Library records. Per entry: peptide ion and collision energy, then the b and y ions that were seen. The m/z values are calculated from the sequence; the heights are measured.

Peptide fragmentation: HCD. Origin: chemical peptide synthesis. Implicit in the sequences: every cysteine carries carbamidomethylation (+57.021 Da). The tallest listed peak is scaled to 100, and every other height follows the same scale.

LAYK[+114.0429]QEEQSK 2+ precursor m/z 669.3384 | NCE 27
147.113 ... 9 y1+
185.128 ... 12 b2+
234.145 ... 13 y2+
362.203 ... 6 y3+
491.246 ... 10 y4+
495.746 ... 15 y7++
577.278 ... 100 y8++
590.330 ... 15 b4+
612.796 ... 30 y9++
620.289 ... 18 y5+
748.347 ... 33 y6+
990.485 ... 25 y7+
1153.548 ... 27 y8+

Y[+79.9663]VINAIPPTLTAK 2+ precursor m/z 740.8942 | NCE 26
343.105 ... 15 b2+
456.189 ... 7 b3+
570.232 ... 5 b4+
630.382 ... 2 y6+
641.269 ... 33 b5+
727.435 ... 100 y7+
754.354 ... 11 b6+
840.519 ... 15 y8+
911.556 ... 10 y9+
1025.599 ... 18 y10+
1138.683 ... 3 y11+

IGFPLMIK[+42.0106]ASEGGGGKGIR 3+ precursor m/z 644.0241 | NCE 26
171.113 ... 4 b2+
318.181 ... 6 b3+
345.224 ... 1 y3+
351.206 ... 2 y8++
415.234 ... 3 b4+
459.244 ... 2 y10++
494.762 ... 4 y11++
528.318 ... 1 b5+
579.815 ... 10 y12++
636.357 ... 14 y13++
644.384 ... 14 y7+
659.359 ... 2 b6+
701.405 ... 5 y8+
701.877 ... 26 y14++
758.419 ... 13 y15++
772.443 ... 1 b7+
806.946 ... 100 y16++
830.448 ... 2 y9+
880.480 ... 10 y17++
908.991 ... 36 y18++
917.480 ... 6 y10+
988.517 ... 5 y11+
1158.623 ... 3 y12+
1271.707 ... 1 y13+

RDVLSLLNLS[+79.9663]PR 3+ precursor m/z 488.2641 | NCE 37
175.119 ... 26 y1+
272.135 ... 14 b2+
272.172 ... 79 y2+
371.204 ... 25 b3+
439.170 ... 10 y3+
484.288 ... 24 b4+
571.320 ... 100 b5+
596.328 ... 16 y10++
666.297 ... 16 y5+
684.404 ... 94 b6+
779.381 ... 7 y6+
797.488 ... 15 b7+
911.531 ... 8 b8+

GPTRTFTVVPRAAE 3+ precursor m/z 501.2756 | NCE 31
148.060 ... 4 y1+
272.148 ... 8 y5++
321.682 ... 3 y6++
381.201 ... 3 b7++
412.230 ... 3 b4+
430.735 ... 3 b8++
446.236 ... 2 y4+
495.274 ... 1 y9++
513.278 ... 3 b5+
543.289 ... 100 y5+
642.357 ... 22 y6+
660.346 ... 4 b6+
674.373 ... 5 y12++
677.883 ... 2 b13++
741.425 ... 10 y7+
761.394 ... 11 b7+
842.473 ... 5 y8+
860.462 ... 23 b8+
959.531 ... 2 b9+

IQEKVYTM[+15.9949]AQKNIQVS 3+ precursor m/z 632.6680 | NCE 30
106.050 ... 36 y1+
205.118 ... 88 y2+
242.150 ... 80 b2+
333.177 ... 6 y3+
371.193 ... 18 b3+
431.737 ... 3 b7++
499.287 ... 10 b4+
505.255 ... 12 b8++
540.773 ... 11 b9++
598.356 ... 27 b5+
604.803 ... 8 b10++
668.850 ... 18 b11++
688.399 ... 11 y6+
725.872 ... 100 b12++
761.419 ... 23 b6+
763.406 ... 4 y13++
782.414 ... 84 b13++
816.457 ... 5 y7+
827.927 ... 11 y14++
846.443 ... 90 b14++
862.467 ... 11 b7+
887.495 ... 11 y8+
891.956 ... 7 y15++
1009.502 ... 7 b8+
1080.539 ... 6 b9+
1208.598 ... 12 b10+
1450.736 ... 5 b12+

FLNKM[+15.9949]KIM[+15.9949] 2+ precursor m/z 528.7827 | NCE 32
166.053 ... 76 y1+
261.160 ... 78 b2+
279.137 ... 30 y2+
341.685 ... 19 y5++
375.203 ... 22 b3+
389.718 ... 6 b6++
398.706 ... 80 y6++
407.232 ... 31 y3+
446.260 ... 22 b7++
455.248 ... 52 y7++
503.298 ... 12 b4+
554.268 ... 41 y4+
650.333 ... 11 b5+
682.363 ... 34 y5+
778.428 ... 18 b6+
796.406 ... 100 y6+
891.512 ... 16 b7+
909.490 ... 11 y7+

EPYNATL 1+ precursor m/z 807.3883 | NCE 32
227.103 ... 41 b2+
233.150 ... 88 y2+
390.166 ... 24 b3+
504.209 ... 82 b4+
575.246 ... 100 b5+
676.294 ... 35 b6+

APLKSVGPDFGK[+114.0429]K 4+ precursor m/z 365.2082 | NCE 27
147.113 ... 26 y1+
169.097 ... 26 b2+
195.129 ... 4 y2++
282.181 ... 6 b3+
297.174 ... 8 y4++
327.203 ... 4 b7++
389.251 ... 100 y2+
403.214 ... 82 y6++
410.276 ... 7 b4+
431.725 ... 18 y7++
433.243 ... 8 b9++
446.272 ... 68 y3+
462.930 ... 21 y12+++
588.822 ... 31 y10++
593.341 ... 58 y4+
645.364 ... 12 y11++
653.398 ... 17 b7+
708.367 ... 54 y5+
805.420 ... 37 y6+
862.442 ... 22 y7+
865.478 ... 5 b9+
961.510 ... 5 y8+
1048.542 ... 9 y9+

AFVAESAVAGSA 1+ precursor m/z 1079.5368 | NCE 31
219.113 ... 6 b2+
234.108 ... 6 y3+
318.181 ... 37 b3+
389.218 ... 100 b4+
404.214 ... 10 y5+
518.261 ... 31 b5+
605.293 ... 17 b6+
676.330 ... 56 b7+
775.398 ... 16 b8+
846.436 ... 11 b9+

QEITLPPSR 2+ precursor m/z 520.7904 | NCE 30
175.119 ... 10 y1+
228.632 ... 7 y4++
258.108 ... 17 b2+
359.204 ... 8 y3+
371.193 ... 5 b3+
456.257 ... 100 y4+
472.240 ... 3 b4+
569.341 ... 17 y5+
670.388 ... 42 y6+
783.472 ... 35 y7+
912.515 ... 4 y8+

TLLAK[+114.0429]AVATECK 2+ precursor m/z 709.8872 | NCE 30
147.113 ... 10 y1+
215.139 ... 92 b2+
307.143 ... 35 y2+
328.223 ... 36 b3+
399.260 ... 11 b4+
436.186 ... 11 y3+
510.761 ... 24 y8++
537.234 ... 36 y4+
546.279 ... 34 y9++
602.821 ... 63 y10++
608.271 ... 65 y5+
641.398 ... 15 b5+
659.363 ... 6 y11++
707.339 ... 47 y6+
712.435 ... 12 b6+
778.376 ... 100 y7+
811.504 ... 10 b7+
882.541 ... 6 b8+
983.588 ... 2 b9+
1020.514 ... 58 y8+
1091.551 ... 79 y9+
1112.631 ... 2 b10+
1204.635 ... 43 y10+
1272.662 ... 1 b11+

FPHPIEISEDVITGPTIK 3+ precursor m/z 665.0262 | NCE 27
147.113 ... 3 y1+
260.197 ... 2 y2+
361.187 ... 2 b6++
365.229 ... 8 y7++
382.187 ... 5 b3+
417.729 ... 2 b7++
458.297 ... 11 y4+
461.245 ... 3 b8++
515.319 ... 48 y5+
525.766 ... 2 b9++
583.280 ... 44 b10++
592.324 ... 4 b5+
616.366 ... 100 y6+
632.814 ... 14 b11++
689.356 ... 2 b12++
721.367 ... 11 b6+
729.451 ... 75 y7+
739.880 ... 3 b13++
806.446 ... 2 y15++
828.519 ... 11 y8+
834.451 ... 18 b7+
943.546 ... 14 y9+
1050.526 ... 5 b9+
1072.589 ... 3 y10+
1159.620 ... 2 y11+
1165.552 ... 44 b10+
1264.621 ... 29 b11+
1377.705 ... 2 b12+

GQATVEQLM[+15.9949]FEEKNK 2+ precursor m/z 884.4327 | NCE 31
147.113 ... 3 y1+
186.087 ... 100 b2+
257.124 ... 62 b3+
261.156 ... 45 y2+
358.172 ... 31 b4+
389.251 ... 31 y3+
457.241 ... 7 b5+
518.293 ... 34 y4+
586.283 ... 7 b6+
647.336 ... 24 y5+
656.316 ... 10 y10++
756.374 ... 31 y12++
791.893 ... 38 y13++
794.404 ... 41 y6+
827.426 ... 3 b8+
941.440 ... 45 y7+
1054.524 ... 34 y8+
1182.582 ... 31 y9+
1311.625 ... 72 y10+
1410.693 ... 28 y11+